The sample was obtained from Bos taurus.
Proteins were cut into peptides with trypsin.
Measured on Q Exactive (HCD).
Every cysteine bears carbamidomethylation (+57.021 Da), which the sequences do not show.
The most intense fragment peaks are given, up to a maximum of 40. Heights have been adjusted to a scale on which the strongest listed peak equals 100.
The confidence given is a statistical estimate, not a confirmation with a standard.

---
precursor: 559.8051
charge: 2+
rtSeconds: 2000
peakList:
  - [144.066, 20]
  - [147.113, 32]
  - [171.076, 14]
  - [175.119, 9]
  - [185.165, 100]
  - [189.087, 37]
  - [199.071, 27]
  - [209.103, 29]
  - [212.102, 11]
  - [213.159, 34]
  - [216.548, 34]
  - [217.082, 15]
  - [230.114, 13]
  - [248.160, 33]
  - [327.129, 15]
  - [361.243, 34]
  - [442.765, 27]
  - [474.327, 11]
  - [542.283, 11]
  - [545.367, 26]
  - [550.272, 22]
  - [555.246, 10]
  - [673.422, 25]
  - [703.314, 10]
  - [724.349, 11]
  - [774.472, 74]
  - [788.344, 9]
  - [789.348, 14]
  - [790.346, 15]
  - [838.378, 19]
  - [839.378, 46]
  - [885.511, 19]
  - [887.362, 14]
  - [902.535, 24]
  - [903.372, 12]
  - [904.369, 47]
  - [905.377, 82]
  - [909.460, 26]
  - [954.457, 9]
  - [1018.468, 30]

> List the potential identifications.
DTQTQAILTK
Estimated probability: 99%

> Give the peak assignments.
y1 147.113; a2 189.087; b2-H2O 199.071; b2 217.082; y2 248.160; b3-H2O 327.129; y3 361.243; y8-H2O(2+) 442.765; y4 474.327; y5 545.367; y6 673.422; y7 774.472; y8-NH3 885.511; y8 902.535

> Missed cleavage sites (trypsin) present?
Missed sites: 0.

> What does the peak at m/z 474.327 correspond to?
At m/z 474.327: y4, corresponding to the last 4 residues (ILTK), charge 1+.